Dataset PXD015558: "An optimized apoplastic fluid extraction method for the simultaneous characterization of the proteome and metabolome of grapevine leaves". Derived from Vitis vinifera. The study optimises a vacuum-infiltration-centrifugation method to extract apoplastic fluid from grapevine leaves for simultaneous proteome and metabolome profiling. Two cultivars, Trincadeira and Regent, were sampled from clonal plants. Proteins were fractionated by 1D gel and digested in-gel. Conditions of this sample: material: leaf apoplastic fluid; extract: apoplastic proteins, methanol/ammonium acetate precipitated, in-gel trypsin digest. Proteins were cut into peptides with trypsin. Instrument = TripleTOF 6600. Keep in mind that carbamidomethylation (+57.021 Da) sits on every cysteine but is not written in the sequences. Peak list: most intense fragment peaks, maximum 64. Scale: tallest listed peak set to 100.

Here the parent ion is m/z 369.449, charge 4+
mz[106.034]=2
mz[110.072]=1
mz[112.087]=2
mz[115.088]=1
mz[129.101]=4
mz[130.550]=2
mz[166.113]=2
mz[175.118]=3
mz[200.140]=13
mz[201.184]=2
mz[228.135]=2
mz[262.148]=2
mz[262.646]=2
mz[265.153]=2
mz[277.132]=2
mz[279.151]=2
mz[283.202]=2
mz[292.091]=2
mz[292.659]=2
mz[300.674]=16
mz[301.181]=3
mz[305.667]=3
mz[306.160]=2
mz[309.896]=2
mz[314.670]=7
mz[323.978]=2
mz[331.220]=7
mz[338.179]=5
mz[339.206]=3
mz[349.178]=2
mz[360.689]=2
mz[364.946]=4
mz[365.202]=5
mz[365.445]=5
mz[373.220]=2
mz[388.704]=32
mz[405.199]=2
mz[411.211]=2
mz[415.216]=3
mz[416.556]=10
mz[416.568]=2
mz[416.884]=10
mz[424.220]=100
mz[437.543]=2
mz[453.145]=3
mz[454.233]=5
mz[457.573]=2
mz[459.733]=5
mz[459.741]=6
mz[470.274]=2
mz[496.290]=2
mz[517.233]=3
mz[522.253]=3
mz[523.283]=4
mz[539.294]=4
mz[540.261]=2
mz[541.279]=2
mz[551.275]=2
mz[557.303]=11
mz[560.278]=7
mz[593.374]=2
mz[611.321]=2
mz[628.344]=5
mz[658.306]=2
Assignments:
ion	m/z
y7++	424.220
y6++	388.704
a2	200.140
b5	557.303
y11+++ M+1	416.884
y11+++	416.556
y2	331.220
b6++	314.670
y10++	560.278
y8++	459.741
y5++	338.179
b6	628.344
precursor-H2O++++ M+1	365.202
b5-H2O	539.294
precursor-H2O++++	364.946
b3-NH3	339.206
b6-H2O++	305.667
y7-H2O++	415.216
y1	175.118
b4	470.274
y2++	166.113
b2	228.135
b5++	279.151
Imm-R-NH3	112.087
b6-NH3++	306.160
y10-H2O++	551.275
b6-NH3	611.321
Putative peptide: NLKNSAATTQDRR
ID confidence: very high, 99%
PTMs: none; Molecular formula: C58H103N23O22; Theoretical neutral mass: 1473.7648 Da; Intensity explained: 72%; Cleavages seen: 9 of 12; Order taken from the database: N1-L2, T9-D11